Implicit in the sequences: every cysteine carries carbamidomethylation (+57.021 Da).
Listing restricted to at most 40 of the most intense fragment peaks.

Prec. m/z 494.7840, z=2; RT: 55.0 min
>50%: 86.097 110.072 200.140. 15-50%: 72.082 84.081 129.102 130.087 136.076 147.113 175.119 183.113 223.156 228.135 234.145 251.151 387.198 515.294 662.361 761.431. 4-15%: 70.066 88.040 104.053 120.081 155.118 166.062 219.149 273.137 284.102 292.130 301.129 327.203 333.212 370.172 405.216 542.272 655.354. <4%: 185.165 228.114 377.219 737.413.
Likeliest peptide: NIVFKPDR
Chance of being right: 98%
Modifications: none; Theoretical neutral mass: 987.5502 Da; Matched intensity: 57%; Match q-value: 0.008; Order not shown by the fragments: N1-I2, P6-D7
Marked peaks:
m/z 175.119: y1 +R
m/z 387.198: y3 +PD
m/z 515.294: y4 +K
m/z 662.361: y5 +F
m/z 761.431: y6 +V
m/z 228.135: b2 +NI
m/z 327.203: b3 +V
m/z 370.172: y3-17
m/z 200.140: a2
m/z 70.066: immonium P
m/z 72.082: immonium V
m/z 84.081: immonium K-17
m/z 86.097: immonium L/I
m/z 88.040: immonium D
m/z 120.081: immonium F

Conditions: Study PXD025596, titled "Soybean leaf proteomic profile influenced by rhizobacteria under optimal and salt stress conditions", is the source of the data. The specimen is from Glycine max. Sample conditions: material: leaf; setting: growth chamber, vermiculite; time: 28 days after planting. Digestion enzyme: trypsin. MS instrument: Q Exactive HF.